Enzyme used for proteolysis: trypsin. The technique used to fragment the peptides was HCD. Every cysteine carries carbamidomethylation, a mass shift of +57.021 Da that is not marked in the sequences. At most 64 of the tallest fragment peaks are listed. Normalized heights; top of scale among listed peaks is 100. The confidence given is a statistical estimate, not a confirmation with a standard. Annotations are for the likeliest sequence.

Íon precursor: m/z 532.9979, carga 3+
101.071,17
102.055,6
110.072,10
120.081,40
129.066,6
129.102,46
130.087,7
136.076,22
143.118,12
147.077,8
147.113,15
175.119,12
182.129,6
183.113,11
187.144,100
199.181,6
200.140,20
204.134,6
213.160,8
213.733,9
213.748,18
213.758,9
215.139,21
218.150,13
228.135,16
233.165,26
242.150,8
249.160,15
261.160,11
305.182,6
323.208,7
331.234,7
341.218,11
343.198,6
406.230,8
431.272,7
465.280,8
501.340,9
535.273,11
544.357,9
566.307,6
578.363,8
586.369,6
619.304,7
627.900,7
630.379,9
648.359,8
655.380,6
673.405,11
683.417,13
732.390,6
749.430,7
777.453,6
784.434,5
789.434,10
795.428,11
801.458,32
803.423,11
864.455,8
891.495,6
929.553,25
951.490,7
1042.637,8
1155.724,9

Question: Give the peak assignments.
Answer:
ion	m/z
y1 +K	147.11
y3 +QR	431.27
y4 +I	544.36
y5 +E	673.41
y6 +Q	801.46
y7 +K	929.55
y7(2+)	465.28
y8 +I	1042.64
y9 +L	1155.72
y9(2+)	578.36
y10(2+) +V	627.90
b2 +TL	215.14
b3 +Q	343.20
y1-H2O	129.10
y1-NH3	130.09
y6-NH3	784.43
y11-NH3(2+)	683.42
a2	187.14
internal LQV	341.22
imm. Q	101.07
imm. E	102.06

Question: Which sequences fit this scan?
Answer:
- TLQVLIKQEIQRK (prob. 99%)

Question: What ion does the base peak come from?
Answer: m/z 187.144 is labelled a2, which refers to the first 2 residues (TL), charge 1+, minus CO.